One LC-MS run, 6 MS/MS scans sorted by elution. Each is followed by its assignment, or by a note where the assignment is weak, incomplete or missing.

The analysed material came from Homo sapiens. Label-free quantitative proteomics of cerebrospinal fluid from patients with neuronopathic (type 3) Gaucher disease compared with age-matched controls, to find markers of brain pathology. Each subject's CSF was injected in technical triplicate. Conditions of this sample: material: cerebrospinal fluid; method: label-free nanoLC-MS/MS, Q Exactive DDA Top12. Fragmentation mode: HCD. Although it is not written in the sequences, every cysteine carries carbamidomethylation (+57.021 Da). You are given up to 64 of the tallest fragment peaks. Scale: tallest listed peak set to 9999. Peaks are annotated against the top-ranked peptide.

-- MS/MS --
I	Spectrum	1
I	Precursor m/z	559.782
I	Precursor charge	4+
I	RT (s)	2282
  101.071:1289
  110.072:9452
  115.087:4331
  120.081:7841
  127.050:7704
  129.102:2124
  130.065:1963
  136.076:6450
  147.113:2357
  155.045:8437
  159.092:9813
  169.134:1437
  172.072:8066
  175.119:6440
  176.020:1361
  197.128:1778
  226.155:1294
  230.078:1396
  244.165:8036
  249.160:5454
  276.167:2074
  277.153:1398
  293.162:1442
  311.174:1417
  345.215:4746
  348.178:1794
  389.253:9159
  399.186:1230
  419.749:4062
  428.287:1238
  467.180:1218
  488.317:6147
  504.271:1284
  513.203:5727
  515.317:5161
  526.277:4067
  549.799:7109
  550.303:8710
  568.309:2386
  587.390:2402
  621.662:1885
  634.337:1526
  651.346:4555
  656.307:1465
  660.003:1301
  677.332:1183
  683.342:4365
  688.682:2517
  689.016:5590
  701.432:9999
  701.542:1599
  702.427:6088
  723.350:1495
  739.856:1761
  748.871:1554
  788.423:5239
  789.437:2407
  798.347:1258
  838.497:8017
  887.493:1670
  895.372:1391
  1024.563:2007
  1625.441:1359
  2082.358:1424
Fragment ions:
mz,ion
101.071,imm. Q
110.072,imm. H
155.045,b2-NH3
159.092,imm. W
172.072,b2
175.119,y1
230.078,int(ND)
276.167,y2
389.253,y3
419.749,y7²⁺
488.317,y4
504.271,y8-NH3²⁺
513.203,b5-NH3
568.309,y9-NH3²⁺
587.390,y5
688.682,y17³⁺
689.016,y17³⁺ isotope
701.432,y6
723.350,b7-NH3
739.856,y12-NH3²⁺
838.497,y7
1024.563,y8
Best candidate: GNSDRPLNDNQWHNVVITR picked at isotope +1
Assignment confidence: fair
Other contenders: GNSDRPLNDN(+0.98)QWHNVVITR, speculative
Organism: Homo sapiens
Observed mass: 2235.099 Da (M+1 peak)

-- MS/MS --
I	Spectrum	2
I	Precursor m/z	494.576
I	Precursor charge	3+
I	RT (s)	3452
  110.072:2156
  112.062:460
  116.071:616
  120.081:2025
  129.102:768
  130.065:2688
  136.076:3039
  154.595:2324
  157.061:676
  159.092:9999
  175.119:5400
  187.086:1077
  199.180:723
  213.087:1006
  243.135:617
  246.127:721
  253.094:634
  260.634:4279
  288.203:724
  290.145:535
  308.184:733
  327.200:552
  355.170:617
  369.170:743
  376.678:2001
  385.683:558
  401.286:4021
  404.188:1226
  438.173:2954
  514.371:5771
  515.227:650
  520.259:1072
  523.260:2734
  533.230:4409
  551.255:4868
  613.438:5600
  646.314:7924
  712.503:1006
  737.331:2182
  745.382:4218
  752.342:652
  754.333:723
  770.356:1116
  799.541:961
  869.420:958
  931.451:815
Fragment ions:
mz,ion
110.072,imm. H
159.092,imm. W
175.119,y1
243.135,int(LE)
253.094,b2
290.145,y2
369.170,b6²⁺
404.188,y3
438.173,b4
515.227,y4-H2O
523.260,a5
533.230,y4
551.255,b5
646.314,y5
737.331,b6
745.382,y6
931.451,y7
Best candidate: HN(+0.98)GQIWVLENDR
Assignment confidence: firm
Other contenders: none in contention
Organism: Homo sapiens
Observed mass: 1480.706 Da
Residues the ladder does not order: H1-N2, G3-Q4

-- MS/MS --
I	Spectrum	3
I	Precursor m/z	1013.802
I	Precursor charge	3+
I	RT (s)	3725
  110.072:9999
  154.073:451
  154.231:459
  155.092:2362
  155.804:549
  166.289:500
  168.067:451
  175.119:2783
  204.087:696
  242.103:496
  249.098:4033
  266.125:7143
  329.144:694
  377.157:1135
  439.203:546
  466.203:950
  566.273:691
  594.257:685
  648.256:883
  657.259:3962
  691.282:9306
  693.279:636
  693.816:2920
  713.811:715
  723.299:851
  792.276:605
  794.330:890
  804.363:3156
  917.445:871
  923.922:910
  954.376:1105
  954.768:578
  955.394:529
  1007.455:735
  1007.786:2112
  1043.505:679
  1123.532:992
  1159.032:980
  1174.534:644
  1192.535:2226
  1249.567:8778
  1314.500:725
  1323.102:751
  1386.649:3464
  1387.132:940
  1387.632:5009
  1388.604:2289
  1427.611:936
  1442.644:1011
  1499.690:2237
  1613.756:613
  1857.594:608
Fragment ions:
mz,ion
110.072,imm. H
175.119,y1
249.098,b2-NH3
266.125,b2
329.144,int(QEA)
377.157,b3-H2O
466.203,b4
594.257,b5
648.256,b12-H2O²⁺
657.259,b12²⁺
691.282,y6
693.816,y13²⁺
713.811,b13²⁺
723.299,b6
794.330,b7
804.363,y7
917.445,y8
923.922,b17²⁺
954.376,b8
1007.455,parent-H2O³⁺
1007.786,parent-NH3³⁺
1174.534,y11-H2O
1192.535,y11
1249.567,y12
1323.102,b25-NH3²⁺
1386.649,y13
1387.132,y26²⁺
1387.632,y26²⁺ isotope
1442.644,y27-NH3²⁺
1499.690,y14
Best candidate: HQEAQEACSSQGLILHGSGMLLPCGSDR picked at isotope +1
Assignment confidence: good
Other contenders: HQEAQEACSSQ(+0.98)GLILHGSGMLLPCGSDR, speculative
Organism: Homo sapiens
Observed mass: 3038.384 Da (M+1 peak)
Residues the ladder does not order: H1-Q2, E3-A4, S9-G12, S18-M20, P23-D27

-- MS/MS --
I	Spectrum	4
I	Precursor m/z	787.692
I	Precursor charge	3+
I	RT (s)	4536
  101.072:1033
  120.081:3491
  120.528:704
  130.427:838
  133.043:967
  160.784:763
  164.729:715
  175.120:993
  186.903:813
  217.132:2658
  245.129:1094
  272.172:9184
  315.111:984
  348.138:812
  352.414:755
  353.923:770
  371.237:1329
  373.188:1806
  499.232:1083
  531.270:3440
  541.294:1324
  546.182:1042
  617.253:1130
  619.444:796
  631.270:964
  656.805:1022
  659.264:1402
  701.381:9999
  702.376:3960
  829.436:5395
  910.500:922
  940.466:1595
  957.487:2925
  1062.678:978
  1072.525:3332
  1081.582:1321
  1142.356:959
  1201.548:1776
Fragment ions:
mz,ion
101.072,imm. Q
120.081,imm. F
133.043,imm. C(cam)
175.120,y1
217.132,int(PF-CO)
245.129,int(PF)
272.172,y2
315.111,int(CGP)
371.237,y3
373.188,int(QPF)
499.232,int(PCLQ)
531.270,y4
546.182,b5
617.253,int(PFQED)
631.270,a6
656.805,y11-NH3²⁺
659.264,b6
701.381,y6
829.436,y7
940.466,y8-NH3
957.487,y8
1072.525,y9
1201.548,y10
Best candidate: ACGPCLQPFQEDQQGLCVPR picked at isotope +1
Assignment confidence: good
Other contenders: none in contention
Organism: Homo sapiens
Observed mass: 2360.054 Da (M+1 peak)
Residues the ladder does not order: A1-C5, Q7-Q10, G15-L16

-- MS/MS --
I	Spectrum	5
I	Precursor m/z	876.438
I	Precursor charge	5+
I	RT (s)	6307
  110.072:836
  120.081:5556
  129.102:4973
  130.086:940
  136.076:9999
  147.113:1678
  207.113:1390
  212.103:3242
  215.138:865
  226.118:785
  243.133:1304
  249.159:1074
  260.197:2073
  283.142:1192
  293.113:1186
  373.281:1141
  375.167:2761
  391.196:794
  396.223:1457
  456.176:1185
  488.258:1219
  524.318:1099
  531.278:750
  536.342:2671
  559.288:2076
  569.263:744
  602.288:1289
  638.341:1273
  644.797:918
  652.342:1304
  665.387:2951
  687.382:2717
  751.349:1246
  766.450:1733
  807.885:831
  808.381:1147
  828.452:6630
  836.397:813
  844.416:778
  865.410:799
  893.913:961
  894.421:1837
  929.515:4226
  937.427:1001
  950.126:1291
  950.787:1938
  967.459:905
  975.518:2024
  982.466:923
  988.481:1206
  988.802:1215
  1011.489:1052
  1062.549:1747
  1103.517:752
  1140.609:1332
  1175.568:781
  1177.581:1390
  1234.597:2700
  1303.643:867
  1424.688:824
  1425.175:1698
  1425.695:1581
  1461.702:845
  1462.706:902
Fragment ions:
mz,ion
110.072,imm. H
120.081,imm. F
129.102,y1-H2O
130.086,y1-NH3
136.076,imm. Y
147.113,y1
212.103,int(PN)
215.138,a2
226.118,int(PQ)
243.133,b2
260.197,y2
283.142,int(PQG)
293.113,int(YE)
373.281,y3
375.167,int(YPN)
391.196,int(NYL)
396.223,int(PQGL)
456.176,int(YEY)
488.258,y7²⁺
536.342,y4
559.288,int(PQGLY)
569.263,int(YEYL)
652.342,b11²⁺
665.387,y5
766.450,b7
828.452,y6
929.515,b8
950.126,y26³⁺
975.518,y7
1062.549,y8
1140.609,b10
1177.581,y9
1234.597,y10
1424.688,y26²⁺
1461.702,y13
1462.706,y13 isotope
Best candidate: LEKPQGLYPNYLNPSSGQWGQHHVSVGGLGDSFYEYLLK
Assignment confidence: good
Other contenders: none in contention
Organism: Homo sapiens
Observed mass: 4377.154 Da
Residues the ladder does not order: L1-E2, K3-L7, P9-N10, L12-N13, P14-V26, G27-L29

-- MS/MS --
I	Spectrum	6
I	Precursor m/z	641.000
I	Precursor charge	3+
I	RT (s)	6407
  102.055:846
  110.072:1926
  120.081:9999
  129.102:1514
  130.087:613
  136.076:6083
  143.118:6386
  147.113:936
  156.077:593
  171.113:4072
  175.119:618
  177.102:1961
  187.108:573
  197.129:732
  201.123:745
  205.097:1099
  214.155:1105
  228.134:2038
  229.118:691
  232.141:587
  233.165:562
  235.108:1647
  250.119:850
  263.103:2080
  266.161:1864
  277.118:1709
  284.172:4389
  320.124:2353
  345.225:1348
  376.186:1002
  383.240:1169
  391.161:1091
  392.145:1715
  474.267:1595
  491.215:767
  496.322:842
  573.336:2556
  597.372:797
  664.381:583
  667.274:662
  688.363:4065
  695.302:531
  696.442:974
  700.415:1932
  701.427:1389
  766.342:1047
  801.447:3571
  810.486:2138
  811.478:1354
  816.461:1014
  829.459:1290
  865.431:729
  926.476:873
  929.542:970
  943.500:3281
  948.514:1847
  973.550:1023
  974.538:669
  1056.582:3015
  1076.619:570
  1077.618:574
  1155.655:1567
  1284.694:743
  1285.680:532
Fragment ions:
mz,ion
102.055,imm. E
110.072,imm. H
120.081,imm. F
129.102,y1-H2O
130.087,y1-NH3
143.118,a2
147.113,y1
171.113,b2
177.102,int(GF-CO)
201.123,int(EV-CO)
205.097,int(GF)
228.134,b3
229.118,int(EV)
235.108,int(FD-CO)
263.103,int(FD)
266.161,y2-H2O
277.118,int(FE)
284.172,y2
320.124,int(GFD)
376.186,int(FEV)
383.240,y3
391.161,int(AGFD)
392.145,int(DFE)
491.215,int(DFEV)
496.322,y4
700.415,y6
766.342,b7
829.459,y7
926.476,y8-NH3
943.500,y8
1056.582,y9
1155.655,y10
1284.694,y11
Best candidate: VAGFDFEVLNEGFLVHK
Assignment confidence: firm
Other contenders: none in contention
Organism: Homo sapiens
Observed mass: 1919.978 Da
Residues the ladder does not order: V1-A2, F4-F6, G12-F13